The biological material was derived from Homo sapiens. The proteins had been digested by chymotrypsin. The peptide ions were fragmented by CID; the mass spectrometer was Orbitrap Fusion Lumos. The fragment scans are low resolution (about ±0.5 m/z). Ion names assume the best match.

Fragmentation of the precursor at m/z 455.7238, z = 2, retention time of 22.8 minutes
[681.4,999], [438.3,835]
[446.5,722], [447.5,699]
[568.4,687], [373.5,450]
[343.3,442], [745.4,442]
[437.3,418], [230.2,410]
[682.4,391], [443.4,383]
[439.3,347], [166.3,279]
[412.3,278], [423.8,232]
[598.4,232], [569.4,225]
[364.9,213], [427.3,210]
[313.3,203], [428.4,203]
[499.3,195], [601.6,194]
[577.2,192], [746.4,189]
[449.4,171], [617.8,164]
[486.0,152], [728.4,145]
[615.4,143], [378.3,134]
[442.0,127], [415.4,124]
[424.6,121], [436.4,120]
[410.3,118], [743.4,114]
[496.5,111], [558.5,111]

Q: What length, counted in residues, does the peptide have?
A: 7 amino acid residues.

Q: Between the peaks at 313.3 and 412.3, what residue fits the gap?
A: Between the peaks lies a gap of 99.0, matching valine (V), for which the residue mass is 99.1.

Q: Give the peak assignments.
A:
- y1 +F, 166.3
- y2 +M(+15.99), 313.3
- y3 +V, 412.3
- y4 +R, 568.4
- y5 +I, 681.4
- b2 +ND, 230.2
- b3 +I, 343.3
- b4 +R, 499.3
- b5 +V, 598.4
- b6 +M(+15.99), 745.4
- b6++, 373.5
- b6-NH3, 728.4
- prec-H2O++, 446.5
- y4 isotope, 569.4
- y5 isotope, 682.4
- b6 isotope, 746.4

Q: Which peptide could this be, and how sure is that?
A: NDIRVM(+15.99)F
Match confidence: almost certain

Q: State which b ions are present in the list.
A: b2, b3, b4, b5 and b6.